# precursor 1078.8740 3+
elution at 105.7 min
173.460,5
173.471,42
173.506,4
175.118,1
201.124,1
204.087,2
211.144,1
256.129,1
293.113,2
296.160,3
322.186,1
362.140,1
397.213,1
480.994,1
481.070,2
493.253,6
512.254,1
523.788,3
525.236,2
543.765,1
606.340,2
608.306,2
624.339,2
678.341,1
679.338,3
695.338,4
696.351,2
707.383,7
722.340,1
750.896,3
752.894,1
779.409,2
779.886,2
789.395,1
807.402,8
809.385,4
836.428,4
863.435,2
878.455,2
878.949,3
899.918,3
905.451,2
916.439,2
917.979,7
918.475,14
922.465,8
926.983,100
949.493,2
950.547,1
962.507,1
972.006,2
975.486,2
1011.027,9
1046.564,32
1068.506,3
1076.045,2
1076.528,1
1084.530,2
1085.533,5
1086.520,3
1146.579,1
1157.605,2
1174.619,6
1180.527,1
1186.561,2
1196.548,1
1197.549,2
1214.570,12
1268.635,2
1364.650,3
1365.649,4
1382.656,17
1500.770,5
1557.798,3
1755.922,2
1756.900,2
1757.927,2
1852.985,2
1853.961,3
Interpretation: SPNPEGINIYEPAPPTGPTQQPLETLGNFR (0.99)
PTMs: none | Molecular formula: C144H220N38O47 | Calculated mass: 3233.5993 Da | Mass error: +0.3 ppm | Backbone bonds with an ion: 20 of 29 | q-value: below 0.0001
Peak assignments: 175.118 y1+ | 211.144 internal PL | 256.129 internal PTG | 293.113 internal YE | 296.160 internal PPT | 322.186 y2+ | 493.253 y4+ | 523.788 y9++ | 525.236 b5+ | 606.340 y5+ | 608.306 internal PNPEGI | 624.339 internal PEGINI | 695.338 b7+ | 707.383 y6+ | 750.896 y13++ | 779.409 y14++ | 809.385 b8+ | 836.428 y7+ | 878.455 y16++ | 878.949 y16++ isotope | 905.451 b9-NH3+ | 917.979 y17-H2O++ | 918.475 y17-NH3++ | 922.465 b9+ | 926.983 y17++ | 949.493 y8+ | 962.507 y18++ | 1011.027 y19++ | 1046.564 y9+ | 1068.506 b10-NH3+ | 1085.533 b10+ | 1157.605 y10-NH3+ | 1174.619 y10+ | 1196.548 b11-H2O+ | 1197.549 b11-NH3+ | 1214.570 b11+ | 1364.650 b13-H2O+ | 1365.649 b13-NH3+ | 1382.656 b13+ | 1500.770 y13+ | 1557.798 y14+ | 1755.922 y16+ | 1852.985 y17+

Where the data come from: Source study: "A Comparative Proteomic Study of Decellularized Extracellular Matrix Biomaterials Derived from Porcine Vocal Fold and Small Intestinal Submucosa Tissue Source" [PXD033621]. The material is from Sus scrofa. Sample conditions: material: vocal fold; treatment: native (not decellularized). The enzyme used for digestion was trypsin. These spectra were measured on Orbitrap Fusion.